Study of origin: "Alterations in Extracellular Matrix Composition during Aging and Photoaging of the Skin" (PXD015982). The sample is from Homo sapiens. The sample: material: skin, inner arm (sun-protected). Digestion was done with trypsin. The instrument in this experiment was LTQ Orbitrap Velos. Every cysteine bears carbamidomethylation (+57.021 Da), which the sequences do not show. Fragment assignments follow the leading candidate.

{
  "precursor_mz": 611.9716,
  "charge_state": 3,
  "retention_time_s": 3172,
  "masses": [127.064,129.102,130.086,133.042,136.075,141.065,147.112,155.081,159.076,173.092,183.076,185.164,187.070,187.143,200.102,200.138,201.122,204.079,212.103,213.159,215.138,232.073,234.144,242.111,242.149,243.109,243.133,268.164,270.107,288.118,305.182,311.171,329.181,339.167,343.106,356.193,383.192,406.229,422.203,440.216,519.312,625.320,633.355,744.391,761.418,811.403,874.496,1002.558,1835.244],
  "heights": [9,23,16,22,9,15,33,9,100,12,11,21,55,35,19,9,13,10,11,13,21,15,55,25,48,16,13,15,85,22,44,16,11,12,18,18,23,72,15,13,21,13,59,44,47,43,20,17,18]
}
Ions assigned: 147.112 y1 +K | 234.144 y2 +S | 305.182 y3 +A | 406.229 y4 +T | 519.312 y5 +L | 633.355 y6 +N | 761.418 y7 +Q | 874.496 y8 +L | 1002.558 y10 +GA | 187.070 b2 +DA | 288.118 b3 +T | 129.102 y1-H2O | 130.086 y1-NH3 | 744.391 y7-NH3 | 270.107 b3-H2O | 383.192 b4-H2O | 159.076 a2 | 155.081 int(AT-H2O) | 173.092 int(AT) | 187.143 int(TL-CO) | 200.102 int(AGA) | 204.079 int(AC-CO) | 215.138 int(TL) | 232.073 int(AC) | 242.149 int(LQ) | 243.109 int(QN) | 243.133 int(LE) | 311.171 int(NLT-H2O) | 329.181 int(NLT) | 356.193 int(LQN) | 133.042 imm C(cam)
ID: DATLEACAGALQNLTASK - 99%
Molecular formula: C75H128N22O29S; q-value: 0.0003; Organism: Homo sapiens; Precursor neutral mass: 1832.893 Da